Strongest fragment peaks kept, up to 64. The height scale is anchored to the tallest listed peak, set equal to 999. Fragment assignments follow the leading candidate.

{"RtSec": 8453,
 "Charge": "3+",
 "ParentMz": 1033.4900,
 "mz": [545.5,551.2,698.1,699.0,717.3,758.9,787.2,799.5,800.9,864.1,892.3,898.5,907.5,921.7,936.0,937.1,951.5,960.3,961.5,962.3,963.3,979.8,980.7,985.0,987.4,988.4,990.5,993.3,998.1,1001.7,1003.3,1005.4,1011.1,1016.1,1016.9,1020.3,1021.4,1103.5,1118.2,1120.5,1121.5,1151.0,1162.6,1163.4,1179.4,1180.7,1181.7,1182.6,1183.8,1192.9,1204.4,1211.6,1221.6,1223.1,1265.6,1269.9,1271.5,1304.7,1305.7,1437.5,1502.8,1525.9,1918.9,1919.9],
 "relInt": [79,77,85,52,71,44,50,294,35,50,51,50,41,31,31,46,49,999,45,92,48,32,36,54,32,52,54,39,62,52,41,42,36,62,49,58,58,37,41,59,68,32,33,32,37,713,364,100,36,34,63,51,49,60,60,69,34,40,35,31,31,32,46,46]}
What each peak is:
mz,ion
551.2,y4
698.1,y5
717.3,b4
799.5,y6
898.5,y7
921.7,b6
960.3,y16(2+)
1118.2,y19(2+)
1162.6,b8-H2O
1180.7,b8
1181.7,b8+i
1304.7,y22(2+)
1502.8,b11
1525.9,y12
1918.9,y16
1919.9,y16+i
Call: [TMT6plex]-FNPEFGC[Carbamidomethyl]VPPQAQQEIEVTFC[Carbamidomethyl]SER (0.99)
Monoisotopic mass: 3097.4476 Da | Source protein: Hydrocephalus-inducing protein (PAPYR_1599, A0ABQ8UU02) | Position in protein: 475-498 | Organism: Paratrimastix pyriformis | Stretches of unproven order: F1-N2, P3-E4, C7-V8, P9-Q11, Q13-E17, C21-R24

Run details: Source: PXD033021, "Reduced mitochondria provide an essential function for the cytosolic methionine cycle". This one is from Paratrimastix pyriformis. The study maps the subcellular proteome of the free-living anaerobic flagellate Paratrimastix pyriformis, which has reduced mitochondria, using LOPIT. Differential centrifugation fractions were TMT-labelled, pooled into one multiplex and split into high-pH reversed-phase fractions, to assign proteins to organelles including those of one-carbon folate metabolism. Sample conditions: material: cells; tmt channels: differential centrifugation subcellular fractions (LOPIT). Peptides were generated by digestion with trypsin. The fragmentation method was CID, and the measurements were made on Orbitrap Fusion. Low-resolution MS/MS; allow 0.5 m/z on fragment masses.